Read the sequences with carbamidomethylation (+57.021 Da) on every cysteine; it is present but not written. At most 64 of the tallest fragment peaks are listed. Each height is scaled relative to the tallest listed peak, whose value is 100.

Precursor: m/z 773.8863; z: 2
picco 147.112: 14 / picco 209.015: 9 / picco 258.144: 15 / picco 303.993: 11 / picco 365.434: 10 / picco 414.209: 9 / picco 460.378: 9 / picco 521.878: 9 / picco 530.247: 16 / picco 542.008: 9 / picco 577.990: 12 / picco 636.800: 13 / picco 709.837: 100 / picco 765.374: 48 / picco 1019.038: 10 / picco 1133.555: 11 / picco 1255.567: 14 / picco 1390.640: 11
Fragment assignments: 147.112 = y1+, 1133.555 = y9+, 414.209 = b3+, 636.800 = b10++, 258.144 = y2-NH3+, 1255.567 = b10-NH3+, 765.374 = precursor-NH3++
Putative IDs:
1. REQLMREEAEQK - 0.90
Modifications: none | Mass error: +0.7 ppm | Cleavages seen: 3 of 11 | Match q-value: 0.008 | Protein match: Caprin-1 (CAPRIN1, Q14444) | Location: 133-144 | Protein's organism: Homo sapiens

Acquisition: The sample comes from Homo sapiens. Recorded for this sample: material: primary meningeal cells; extract: tryptic digest, total proteome. The peptides come from proteins digested with trypsin. The peptides were measured on Q Exactive HF.